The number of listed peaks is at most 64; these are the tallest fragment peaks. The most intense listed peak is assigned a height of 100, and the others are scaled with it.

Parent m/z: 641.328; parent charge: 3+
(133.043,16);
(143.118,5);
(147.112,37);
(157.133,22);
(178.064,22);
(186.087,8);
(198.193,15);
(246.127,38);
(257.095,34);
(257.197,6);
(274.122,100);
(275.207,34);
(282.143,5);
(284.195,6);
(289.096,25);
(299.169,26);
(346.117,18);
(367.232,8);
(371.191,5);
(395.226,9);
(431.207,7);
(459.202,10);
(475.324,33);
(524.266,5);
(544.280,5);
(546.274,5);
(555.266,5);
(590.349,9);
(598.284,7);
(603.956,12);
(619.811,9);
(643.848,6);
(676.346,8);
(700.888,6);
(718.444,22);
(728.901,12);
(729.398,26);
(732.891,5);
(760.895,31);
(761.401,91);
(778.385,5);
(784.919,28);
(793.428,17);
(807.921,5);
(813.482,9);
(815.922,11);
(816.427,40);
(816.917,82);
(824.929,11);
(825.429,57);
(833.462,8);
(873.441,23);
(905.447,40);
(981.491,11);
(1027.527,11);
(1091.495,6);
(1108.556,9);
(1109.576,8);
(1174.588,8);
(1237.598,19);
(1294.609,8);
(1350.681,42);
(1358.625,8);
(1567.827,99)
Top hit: LC[Carbamidomethyl]QGLLEQM[Oxidation]DKDSIKK, 99%
Modified residues: carbamidomethylation on C2 and oxidation on M9 | Matched intensity: 42% | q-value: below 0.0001 | Protein match: Glutamate decarboxylase (SMACR_12755, A0A8S8ZNC3) | Position in protein: 466-481 | Species: Sordaria macrospora | Neutral mass: 1920.962 Da | Order not shown by the fragments: L1-C2, Q8-M9, S13-I14
Peak annotations:
133.043,imm C(cam)
147.112,y1
246.127,a2
257.197,y2-H2O
274.122,b2
275.207,y2
284.195,int(GLL)
299.169,int(QGL)
346.117,int(C[Carbamidomethyl]QG)
371.191,int(LEQ)
431.207,a4
459.202,b4
475.324,y4
546.274,y9-NH3++
555.266,b5-NH3
590.349,y5
718.444,y6
728.901,y13-CH4SO++
760.895,y13++
815.922,y14-H2O++
816.427,y14-NH3++
824.929,y14++
833.462,y7
1108.556,y9
1237.598,y10
1350.681,y11

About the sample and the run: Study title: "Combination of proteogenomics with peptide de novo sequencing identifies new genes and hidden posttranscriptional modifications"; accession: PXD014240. Organism(s): Sordaria macrospora. The sample: strain: R19027 (wild type); genotype: wild type; genome: PRJNA391581; material: mycelium; time: 7 days; medium: BMM liquid medium; method: trypsin digestion, pH 8. Enzymatic digestion was performed using trypsin.